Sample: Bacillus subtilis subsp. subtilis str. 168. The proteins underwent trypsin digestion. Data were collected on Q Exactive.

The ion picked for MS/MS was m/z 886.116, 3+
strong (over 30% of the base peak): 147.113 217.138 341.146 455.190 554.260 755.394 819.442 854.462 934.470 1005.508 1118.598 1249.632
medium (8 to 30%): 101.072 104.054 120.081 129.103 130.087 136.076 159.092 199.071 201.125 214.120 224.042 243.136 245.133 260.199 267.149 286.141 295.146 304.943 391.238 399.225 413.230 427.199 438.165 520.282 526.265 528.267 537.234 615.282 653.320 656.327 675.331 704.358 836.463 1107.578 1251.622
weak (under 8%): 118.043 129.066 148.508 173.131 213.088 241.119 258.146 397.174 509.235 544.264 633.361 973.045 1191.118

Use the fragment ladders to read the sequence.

Given a precursor m/z of 886.116 and a charge of 3+, the neutral mass equals 2655.326 Da.

The y series is read from the C-terminus and starts from water plus a proton (19.018):
y1 147.113: +128.095 = K
y2 260.199: +113.086 = L/I
y3 391.238: +131.039 = M
y4 520.282: +129.044 = E
y5 633.361: +113.079 = L/I
y6 819.442: +186.081 = W
y7 934.470: +115.028 = D
y8 1005.508: +71.038 = A
y9 1118.598: +113.090 = L/I
y10 1249.632: +131.034 = M
MH+ exceeds the last y ion by 1406.70, corresponding to a gap of unknown composition

b series, read from the N-terminus, beginning at a proton (1.007):
b ion 286.141: +285.134 = possibly E + R, or V + W
b ion 399.225: +113.084 = L/I
b ion 528.267: +129.042 = E
b ion 656.327: +128.060 = Q
b ion 755.394: +99.067 = V
b ion 854.462: +99.068 = V

Between the cleavages of b 854.462 and y 1249.632, by the precursor mass: 553.25 = a gap of unknown composition

What the steps support is <gap 285.134>LEQVV<gap 553.25>MLADWLEMLK; they leave the rest open. Mass does not tell L from I, so L stands for either.

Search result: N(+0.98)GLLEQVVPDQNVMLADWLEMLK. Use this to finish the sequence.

N(+0.98)GL weighs 285.132, for the gap of 285.134.
PDQNV weighs 553.250, for the gap of 553.25.
The whole peptide comes to 2655.329 Da, against 2655.326 measured.

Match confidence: confident
Labelled peaks: imm(Q) 101.072 | imm(M) 104.054 | y1-H2O 129.103 | y1-NH3 130.087 | y1 147.113 | imm(W) 159.092 | internal PD 213.088 | internal NV 214.120 | internal ML-CO 217.138 | internal LE 243.136 | internal ML 245.133 | a3 258.146 | y2 260.199 | b3 286.141 | internal PDQ 341.146 | y3 391.238 | b4 399.225 | internal PDQN 455.190 | y4 520.282 | b5 528.267 | internal PDQNV 554.260 | y5 633.361 | b6 656.327 | b7 755.394 | y6 819.442 | b8 854.462 | y7 934.470 | y8 1005.508 | y9 1118.598 | y10 1249.632